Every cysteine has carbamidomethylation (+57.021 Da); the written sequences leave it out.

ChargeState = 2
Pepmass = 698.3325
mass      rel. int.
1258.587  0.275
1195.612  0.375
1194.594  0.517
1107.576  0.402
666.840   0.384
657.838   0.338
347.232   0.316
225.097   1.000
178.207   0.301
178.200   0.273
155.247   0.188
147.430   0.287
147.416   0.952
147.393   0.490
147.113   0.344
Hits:
1. HSQYVTAM[+15.9949]DSLK: 90%
Monoisotopic mass: 1394.6500 Da; Mass error: +0.3 ppm; Share of listed intensity explained: 38%; Precursor neutral mass: 1394.650 Da; Residues whose order the peaks leave open: Q3-D9, S10-L11
Ion assignments: b2 225.097, y11-CH4SO 1194.594, y1 147.113, y3 347.232, y11 1258.587

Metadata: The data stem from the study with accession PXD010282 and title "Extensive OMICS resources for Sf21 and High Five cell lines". The study covers Spodoptera frugiperda and Trichoplusia ni. Experimental condition: strain: High Five; material: cells; extract: tryptic peptides, high pH reversed-phase prefractionated; method: MaxQuant Andromeda peak list, HCD FTMS. Digested with trypsin. The peak lists were processed by MaxQuant, which moves fragments of known charge to their 1+ m/z.